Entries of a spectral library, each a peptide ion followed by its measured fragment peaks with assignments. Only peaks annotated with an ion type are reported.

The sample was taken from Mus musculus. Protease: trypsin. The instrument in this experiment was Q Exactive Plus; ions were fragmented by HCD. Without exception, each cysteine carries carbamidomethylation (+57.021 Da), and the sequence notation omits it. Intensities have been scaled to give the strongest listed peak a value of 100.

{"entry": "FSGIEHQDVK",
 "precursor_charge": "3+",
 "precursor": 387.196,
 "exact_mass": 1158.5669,
 "mz": [755.3648, 737.3553, 626.3241, 510.1919, 506.7557, 489.2662, 480.2200, 463.2424, 381.1510, 267.1078, 266.1240, 258.1427, 249.0975, 246.1808, 207.1122, 171.1125, 147.1125, 143.1176, 130.0862, 129.1021, 120.0808, 110.0713, 102.0552, 101.0712, 88.0397, 86.0968, 84.0812, 84.0448],
 "intensity": [6, 2, 5, 3, 3, 3, 2, 2, 6, 4, 3, 3, 3, 18, 9, 3, 20, 9, 12, 20, 100, 12, 5, 5, 3, 34, 16, 6],
 "ion": ["y6", "y6-H2O", "y5", "internal-EHQD", "y9 2+", "y4", "internal-HQDV", "y8 2+", "internal-HQD", "internal-EH", "internal-HQ", "internal-SGI", "internal-EH-H2O", "y2", "a2", "internal-GI", "y1", "internal-GI-CO", "y1-NH3", "y1-H2O", "imm. F", "imm. H", "imm. E", "imm. Q", "imm. D", "imm. L/I", "imm. K-NH3", "imm. E-H2O"]}
Match confidence: secure

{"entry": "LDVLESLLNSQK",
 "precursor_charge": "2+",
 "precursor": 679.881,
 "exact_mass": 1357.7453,
 "mz": [1031.5718, 1015.5521, 1014.5468, 918.4869, 900.4793, 789.4493, 589.3299, 476.2459, 362.2030, 328.1861, 300.1901, 229.1178, 201.1227, 147.1127, 129.1021, 102.0543, 101.0712],
 "intensity": [64, 18, 15, 100, 17, 78, 44, 50, 31, 87, 17, 97, 42, 27, 35, 17, 37],
 "ion": ["y9", "y9-NH3 M+1", "y9-NH3", "y8", "y8-H2O", "y7", "y5", "y4", "y3", "b3", "a3", "b2", "a2", "y1", "y1-H2O", "imm. E", "imm. Q"]}
Match confidence: secure

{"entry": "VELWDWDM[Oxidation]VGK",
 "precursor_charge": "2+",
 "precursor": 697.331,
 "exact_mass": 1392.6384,
 "mz": [1101.5327, 1052.4473, 988.4520, 866.3666, 802.3694, 751.3439, 687.3485, 565.2629, 450.2361, 342.2015, 229.1177, 204.1337, 201.1226, 186.1230, 159.0910, 147.1123, 130.0858, 129.1019, 102.0550],
 "intensity": [10, 22, 20, 29, 22, 16, 10, 10, 10, 14, 100, 66, 59, 19, 32, 39, 28, 67, 14],
 "ion": ["y9-CH4SO", "y8", "y8-CH4SO", "y7", "y7-CH4SO", "y6", "y6-CH4SO", "y5", "y4", "b3", "b2", "y2", "a2", "y2-H2O", "imm. W", "y1", "y1-NH3", "y1-H2O", "imm. E"]}
Match confidence: probable